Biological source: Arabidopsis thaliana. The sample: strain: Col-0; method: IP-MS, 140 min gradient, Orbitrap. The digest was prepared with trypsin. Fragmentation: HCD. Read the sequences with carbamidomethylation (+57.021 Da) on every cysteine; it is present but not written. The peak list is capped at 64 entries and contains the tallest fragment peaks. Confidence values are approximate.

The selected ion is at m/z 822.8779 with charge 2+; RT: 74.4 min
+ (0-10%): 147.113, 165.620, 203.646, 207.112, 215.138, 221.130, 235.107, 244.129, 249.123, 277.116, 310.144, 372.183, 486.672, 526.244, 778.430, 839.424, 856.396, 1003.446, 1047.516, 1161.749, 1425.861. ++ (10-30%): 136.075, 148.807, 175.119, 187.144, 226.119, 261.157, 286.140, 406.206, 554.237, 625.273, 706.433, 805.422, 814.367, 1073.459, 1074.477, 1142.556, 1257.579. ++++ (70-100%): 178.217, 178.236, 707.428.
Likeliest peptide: QGFTHAFSMTFENK
Certainty: probable
Elemental formula: C74H105N19O22S; Calculated monoisotopic mass: 1643.7402 Da; Explained intensity: 15%; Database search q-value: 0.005; Measured neutral mass: 1643.741 Da
Fragment annotation:
147.11	y1+
261.16	y2+
856.40	y7+
1003.45	y8+
1074.48	y9+
244.13	y2-NH3+
372.18	y3-H2O+
554.24	b5-NH3+
625.27	b6-NH3+
814.37	prec-NH3++